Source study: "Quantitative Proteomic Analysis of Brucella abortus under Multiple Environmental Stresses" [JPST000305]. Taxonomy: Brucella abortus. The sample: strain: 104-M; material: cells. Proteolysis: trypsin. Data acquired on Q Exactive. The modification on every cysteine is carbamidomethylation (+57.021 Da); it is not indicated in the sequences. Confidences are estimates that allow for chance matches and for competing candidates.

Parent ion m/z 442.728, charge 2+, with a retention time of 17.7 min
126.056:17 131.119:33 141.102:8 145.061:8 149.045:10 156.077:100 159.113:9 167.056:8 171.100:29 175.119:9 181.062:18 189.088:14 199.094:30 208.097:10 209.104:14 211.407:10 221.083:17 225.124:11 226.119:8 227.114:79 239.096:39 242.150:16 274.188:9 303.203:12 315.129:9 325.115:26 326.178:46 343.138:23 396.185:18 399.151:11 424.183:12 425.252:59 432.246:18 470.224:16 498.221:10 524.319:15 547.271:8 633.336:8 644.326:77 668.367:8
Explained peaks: y1 +H at 156.077; y2 +A at 227.114; y3 +V at 326.178; y4 +V at 425.252; y5 +V at 524.319; y7 +GS at 668.367; y2-18 at 209.104; a2 at 189.088
Interpretation: ESGSVVVAH - 99%
PTMs: none | Elemental formula: C37H61N11O14 | Calculated mass: 883.4399 Da | Matched intensity: 38% | Bonds covered: 6 of 8 | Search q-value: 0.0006 | Species: Brucella abortus | Neutral mass: 883.441 Da | Termini: one end was not made by the enzyme